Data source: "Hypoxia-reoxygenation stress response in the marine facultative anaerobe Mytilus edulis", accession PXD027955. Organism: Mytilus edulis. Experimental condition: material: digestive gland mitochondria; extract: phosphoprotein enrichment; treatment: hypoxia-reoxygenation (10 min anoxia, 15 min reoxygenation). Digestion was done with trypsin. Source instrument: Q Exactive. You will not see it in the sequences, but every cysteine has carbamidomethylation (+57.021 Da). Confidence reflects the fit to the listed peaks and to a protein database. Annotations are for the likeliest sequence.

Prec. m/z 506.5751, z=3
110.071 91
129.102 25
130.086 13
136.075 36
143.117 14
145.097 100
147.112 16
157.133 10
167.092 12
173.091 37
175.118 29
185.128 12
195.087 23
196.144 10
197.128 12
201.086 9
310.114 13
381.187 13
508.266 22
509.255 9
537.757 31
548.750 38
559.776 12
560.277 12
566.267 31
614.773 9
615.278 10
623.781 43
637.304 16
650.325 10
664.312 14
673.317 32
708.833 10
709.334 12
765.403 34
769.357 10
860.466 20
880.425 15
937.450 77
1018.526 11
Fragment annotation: 175.118 y1 +R, 508.266 y3 +FW, 637.304 y4 +E, 765.403 y5 +K, 880.425 y6 +D, 937.450 y7 +G, 537.757 y8++ +H, 566.267 y9++ +G, 623.781 y10++ +D, 673.317 y11++ +V, 708.833 y12++ +A, 173.091 b2 +TA, 614.773 y10-H2O++, 664.312 y11-H2O++, 145.097 a2, 167.092 int(GH-CO), 195.087 int(GH), 310.114 int(DGH), 110.071 imm(H), 615.278 y10-H2O++ 13C, 709.334 y12++ 13C
Proposed sequence: TAVDGHGDKEFWR
Match probability: 0.99
Mods: none
Chemical formula: C67H96N20O21
Calculated monoisotopic mass: 1516.7059 Da
Matched intensity: 69%
Bond coverage: 11 of 12
Source protein: Dolichyl-diphosphooligosaccharide--protein glycosyltransferase subunit 1 (MEDL_18296, A0A8S3R481)
Protein positions: 652-664